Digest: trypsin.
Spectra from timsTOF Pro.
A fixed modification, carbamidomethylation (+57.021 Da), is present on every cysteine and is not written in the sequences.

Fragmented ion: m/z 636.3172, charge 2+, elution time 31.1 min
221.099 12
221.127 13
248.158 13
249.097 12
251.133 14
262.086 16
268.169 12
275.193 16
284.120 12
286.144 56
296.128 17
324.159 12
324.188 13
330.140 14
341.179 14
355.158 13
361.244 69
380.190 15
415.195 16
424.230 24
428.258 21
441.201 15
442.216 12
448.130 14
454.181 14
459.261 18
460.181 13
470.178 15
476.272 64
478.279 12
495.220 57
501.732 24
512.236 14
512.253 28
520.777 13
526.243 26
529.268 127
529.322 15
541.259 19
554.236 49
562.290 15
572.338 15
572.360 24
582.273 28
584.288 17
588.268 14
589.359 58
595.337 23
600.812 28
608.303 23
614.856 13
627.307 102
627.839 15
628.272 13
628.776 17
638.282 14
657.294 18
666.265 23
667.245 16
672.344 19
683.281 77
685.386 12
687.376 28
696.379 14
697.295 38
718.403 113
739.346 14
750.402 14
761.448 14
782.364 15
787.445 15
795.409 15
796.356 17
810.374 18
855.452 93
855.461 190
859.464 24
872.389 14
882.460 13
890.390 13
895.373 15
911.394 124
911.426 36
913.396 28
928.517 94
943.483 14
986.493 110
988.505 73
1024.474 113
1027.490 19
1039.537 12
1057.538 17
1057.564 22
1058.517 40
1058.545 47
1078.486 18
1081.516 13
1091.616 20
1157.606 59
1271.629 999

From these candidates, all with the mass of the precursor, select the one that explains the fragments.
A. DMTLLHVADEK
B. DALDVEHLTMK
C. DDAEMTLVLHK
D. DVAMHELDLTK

Option D. Count of matched b and y ions: 0 for A, 0 for B, 0 for C and 15 for D.

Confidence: 0.99
Fragment ions: 248.16 [y2]; 286.14 [b3]; 361.24 [y3]; 380.19 [internal HEL]; 476.27 [y4]; 495.22 [internal HELD]; 526.24 [a5]; 529.27 [y9++]; 554.24 [b5]; 572.34 [y5-NH3]; 589.36 [y5]; 627.31 [parent-H2O++]; 683.28 [b6]; 718.40 [y6]; 796.36 [b7]; 855.46 [y7]; 911.39 [b8]; 986.49 [y8]; 1024.47 [b9]; 1039.54 [y9-H2O]; 1057.54 [y9]; 1271.63 [parent]